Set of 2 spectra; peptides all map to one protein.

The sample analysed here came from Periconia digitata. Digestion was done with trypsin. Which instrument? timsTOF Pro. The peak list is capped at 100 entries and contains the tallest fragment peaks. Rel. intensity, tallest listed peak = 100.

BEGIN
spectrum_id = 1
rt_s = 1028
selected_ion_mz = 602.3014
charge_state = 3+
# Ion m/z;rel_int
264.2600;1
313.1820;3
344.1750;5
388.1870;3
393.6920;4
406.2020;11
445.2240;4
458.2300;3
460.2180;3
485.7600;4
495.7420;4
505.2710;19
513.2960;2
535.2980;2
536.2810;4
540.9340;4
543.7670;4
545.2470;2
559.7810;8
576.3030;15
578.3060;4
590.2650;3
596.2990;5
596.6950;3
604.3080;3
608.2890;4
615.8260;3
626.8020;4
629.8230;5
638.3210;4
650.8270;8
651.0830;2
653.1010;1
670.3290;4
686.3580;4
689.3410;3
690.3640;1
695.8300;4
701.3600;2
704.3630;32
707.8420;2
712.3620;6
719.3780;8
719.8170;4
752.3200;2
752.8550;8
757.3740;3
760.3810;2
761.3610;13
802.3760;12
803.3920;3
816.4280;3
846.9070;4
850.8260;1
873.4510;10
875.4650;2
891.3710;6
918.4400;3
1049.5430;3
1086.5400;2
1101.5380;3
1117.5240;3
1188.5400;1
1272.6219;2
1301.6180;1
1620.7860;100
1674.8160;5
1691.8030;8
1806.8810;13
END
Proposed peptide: IAVGGHPSPGPMQAVSGSR
ID confidence: 99%
Close rivals: none found
Matched peaks:
y17	1620.7860
y7	704.3630
y5	505.2710
y6	576.3030
y16^2	761.3610
y17-NH3^2	802.3760
y4	406.2020
b10	873.4510
y18	1691.8030
y16-NH3^2	752.8550
b14^2	650.8270
b8	719.3780
y18-NH3	1674.8160
y7-NH3^2	344.1750
parent-H2O^3	596.2990
b11^2	485.7600
y13-H2O^2	626.8020
y17^3	540.9340
y14-NH3^2	695.8300
y11^2	543.7670
y7-H2O	686.3580
b9	816.4280
b12	1101.5380
y4-H2O	388.1870
b8-H2O	701.3600
b6	535.2980
y11	1086.5400

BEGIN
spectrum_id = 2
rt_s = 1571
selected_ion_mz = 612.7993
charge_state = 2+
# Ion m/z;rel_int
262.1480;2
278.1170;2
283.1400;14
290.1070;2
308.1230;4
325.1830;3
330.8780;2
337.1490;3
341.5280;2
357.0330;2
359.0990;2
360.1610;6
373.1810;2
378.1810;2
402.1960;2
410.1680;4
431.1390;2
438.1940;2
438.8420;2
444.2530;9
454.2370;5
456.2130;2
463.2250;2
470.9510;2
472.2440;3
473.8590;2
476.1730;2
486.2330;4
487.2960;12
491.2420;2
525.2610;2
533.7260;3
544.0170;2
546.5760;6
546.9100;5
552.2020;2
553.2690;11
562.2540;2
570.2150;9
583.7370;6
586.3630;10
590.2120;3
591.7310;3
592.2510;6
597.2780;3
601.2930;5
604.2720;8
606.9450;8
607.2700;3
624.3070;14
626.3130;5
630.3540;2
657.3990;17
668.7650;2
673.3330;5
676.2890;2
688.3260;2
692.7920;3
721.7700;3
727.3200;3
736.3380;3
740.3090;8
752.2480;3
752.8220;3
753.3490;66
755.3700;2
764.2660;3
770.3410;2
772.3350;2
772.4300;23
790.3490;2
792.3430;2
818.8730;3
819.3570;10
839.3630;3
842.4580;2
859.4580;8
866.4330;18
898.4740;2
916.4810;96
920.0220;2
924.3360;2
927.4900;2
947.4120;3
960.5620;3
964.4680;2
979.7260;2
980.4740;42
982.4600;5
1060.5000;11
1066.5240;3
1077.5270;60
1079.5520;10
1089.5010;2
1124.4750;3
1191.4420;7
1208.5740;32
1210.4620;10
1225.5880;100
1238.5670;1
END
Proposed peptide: FPNIEAYGASR
ID confidence: 99%
Close rivals: none found
Matched peaks:
y7	753.3490
y10	1077.5270
y9	980.4740
y8	866.4330
y6	624.3070
y5	553.2690
y10-NH3	1060.5000
b5	601.2930
int(PNI)	325.1830
y4-NH3	373.1810
y2	262.1480
int(PNIEA)	525.2610
int(PNIEAY)	688.3260

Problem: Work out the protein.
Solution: Tail specific protease domain-containing protein (PDIGIT_LOCUS6652, A0A9W4XIW2).

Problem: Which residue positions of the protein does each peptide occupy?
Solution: FPNIEAYGASR (455-465), IAVGGHPSPGPMQAVSGSR (603-621).

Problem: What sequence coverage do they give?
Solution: 3%, that is 30 of 871 residues.